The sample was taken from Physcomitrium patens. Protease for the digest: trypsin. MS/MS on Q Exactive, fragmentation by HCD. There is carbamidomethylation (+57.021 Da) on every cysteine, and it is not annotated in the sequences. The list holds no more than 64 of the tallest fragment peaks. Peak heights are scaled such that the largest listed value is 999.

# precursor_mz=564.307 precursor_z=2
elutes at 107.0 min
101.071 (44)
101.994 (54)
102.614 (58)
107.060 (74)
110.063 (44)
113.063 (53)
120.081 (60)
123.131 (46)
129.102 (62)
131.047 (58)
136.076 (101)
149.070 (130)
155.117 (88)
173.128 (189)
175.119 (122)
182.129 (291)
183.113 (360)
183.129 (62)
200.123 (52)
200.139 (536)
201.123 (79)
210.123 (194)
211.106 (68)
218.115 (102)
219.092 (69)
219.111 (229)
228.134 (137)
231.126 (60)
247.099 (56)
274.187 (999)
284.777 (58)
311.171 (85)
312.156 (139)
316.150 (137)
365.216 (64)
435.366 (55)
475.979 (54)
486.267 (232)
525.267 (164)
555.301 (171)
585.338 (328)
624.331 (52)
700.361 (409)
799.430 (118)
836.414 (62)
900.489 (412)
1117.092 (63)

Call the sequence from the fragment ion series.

For the precursor at m/z 564.307 in charge state 2+, the neutral mass is 1126.599 Da.

y-ion series, C-terminus onward, starting at 19.018 (water plus a proton):
y1 175.119: +156.101 = R
y2 274.187: +99.068 = V
y4 486.267: +212.080 = maybe D + P; order not shown
y5 585.338: +99.071 = V
y6 700.361: +115.023 = D
y7 799.430: +99.069 = V
y8 900.489: +101.059 = T
From the final y ion to the full peptide (MH+): 227.12 = maybe L/I + N, or Q + V; order not shown

Together the steps give (227.12 Da)TVDV(212.080 Da)VR, with each open stretch written as its mass.

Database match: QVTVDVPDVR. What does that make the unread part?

The gap of 227.12 is QV, calculated 227.127.
The gap of 212.080 is PD, calculated 212.080.
Whole peptide: calculated 1126.598 Da, measured 1126.599.

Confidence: confident
Fragment ions: y2+ = 274.187, a2+ = 200.139, y8+ = 900.489, y6+ = 700.361, internal VT-H2O = 183.113, y5+ = 585.338, y4+ = 486.267, b2-H2O+ = 210.123, internal VT-CO = 173.128, precursor-H2O++ = 555.301, b5-H2O+ = 525.267, b3-NH3+ = 312.156, internal TVD = 316.150, b2+ = 228.134, y1+ = 175.119, y7+ = 799.430, b3-H2O+ = 311.171, internal VT = 201.123, b2-NH3+ = 211.106, b8-H2O+ = 836.414, b6-H2O+ = 624.331, a1+ = 101.071